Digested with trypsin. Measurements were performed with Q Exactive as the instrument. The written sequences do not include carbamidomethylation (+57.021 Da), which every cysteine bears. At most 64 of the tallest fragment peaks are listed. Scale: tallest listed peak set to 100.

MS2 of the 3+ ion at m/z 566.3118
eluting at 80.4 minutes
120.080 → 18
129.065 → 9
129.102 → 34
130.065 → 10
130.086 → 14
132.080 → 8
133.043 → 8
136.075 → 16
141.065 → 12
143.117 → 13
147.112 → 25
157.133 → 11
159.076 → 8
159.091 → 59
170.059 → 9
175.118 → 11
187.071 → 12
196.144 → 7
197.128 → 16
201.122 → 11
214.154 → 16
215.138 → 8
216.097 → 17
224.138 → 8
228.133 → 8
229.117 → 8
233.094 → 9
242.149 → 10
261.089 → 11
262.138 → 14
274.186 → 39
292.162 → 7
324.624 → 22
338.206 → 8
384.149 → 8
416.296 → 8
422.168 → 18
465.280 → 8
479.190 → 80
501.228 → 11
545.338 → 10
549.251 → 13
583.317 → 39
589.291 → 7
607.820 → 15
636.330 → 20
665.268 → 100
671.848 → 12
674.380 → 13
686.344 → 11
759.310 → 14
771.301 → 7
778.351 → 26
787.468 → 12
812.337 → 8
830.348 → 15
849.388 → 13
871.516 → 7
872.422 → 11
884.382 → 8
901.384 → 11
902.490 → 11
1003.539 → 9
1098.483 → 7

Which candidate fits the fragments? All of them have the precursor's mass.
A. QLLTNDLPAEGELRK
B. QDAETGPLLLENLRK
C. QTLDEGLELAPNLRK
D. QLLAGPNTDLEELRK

Pick D, QLLAGPNTDLEELRK. Number of matched b and y ions: 5 for A, 2 for B, 2 for C and 11 for D.

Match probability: 0.99
Matched peaks: {"147.11": "y1", "416.30": "y3", "545.34": "y4", "674.38": "y5", "787.47": "y6", "902.49": "y7", "1003.54": "y8", "607.82": "y10^2", "636.33": "y11^2", "671.85": "y12^2", "242.15": "b2", "129.10": "y1-H2O", "130.09": "y1-NH3", "224.14": "b2-H2O", "338.21": "b3-NH3", "465.28": "b5-H2O", "214.15": "a2"}